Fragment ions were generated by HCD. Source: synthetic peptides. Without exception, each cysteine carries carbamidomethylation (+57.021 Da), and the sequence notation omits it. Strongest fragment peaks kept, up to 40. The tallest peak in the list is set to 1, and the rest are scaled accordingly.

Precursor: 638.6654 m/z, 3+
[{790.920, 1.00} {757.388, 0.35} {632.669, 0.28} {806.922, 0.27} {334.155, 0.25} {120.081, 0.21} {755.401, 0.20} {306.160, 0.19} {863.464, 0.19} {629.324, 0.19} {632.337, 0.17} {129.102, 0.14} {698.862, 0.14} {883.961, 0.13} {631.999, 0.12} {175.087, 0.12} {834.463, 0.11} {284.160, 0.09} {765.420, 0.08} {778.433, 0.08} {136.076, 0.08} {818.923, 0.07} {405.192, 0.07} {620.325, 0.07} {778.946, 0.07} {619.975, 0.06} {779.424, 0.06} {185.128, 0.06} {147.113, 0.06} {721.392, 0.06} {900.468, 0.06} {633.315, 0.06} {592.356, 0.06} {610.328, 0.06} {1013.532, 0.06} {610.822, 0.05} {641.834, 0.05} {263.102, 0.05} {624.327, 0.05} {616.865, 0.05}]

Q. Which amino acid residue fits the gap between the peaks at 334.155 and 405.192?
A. The gap amounts to 71.037; the matching residue is alanine (A) at residue mass 71.037.

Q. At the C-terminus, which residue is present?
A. Lysine [K].

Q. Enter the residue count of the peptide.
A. The peptide has 16 residues.

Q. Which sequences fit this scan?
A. FWALNGYDILEGYPKK (very high, 99%)

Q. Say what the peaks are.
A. 147.11 -> y1 | 721.39 -> y6 | 834.46 -> y7 | 641.83 -> y11++ | 698.86 -> y12++ | 755.40 -> y13++ | 790.92 -> y14++ | 883.96 -> y15++ | 334.16 -> b2 | 405.19 -> b3 | 129.10 -> y1-H2O | 306.16 -> a2 | 632.67 -> parent-H2O+++ | 185.13 -> int(AL) | 120.08 -> F immonium | 136.08 -> Y immonium

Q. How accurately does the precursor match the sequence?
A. Computed m/z 638.6647, giving +1.1 ppm error.

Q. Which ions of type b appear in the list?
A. b2 and b3.

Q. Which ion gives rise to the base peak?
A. Identity of m/z 790.920: y14++ - the last 14 residues (ALNGYDILEGYPKK), charge 2+.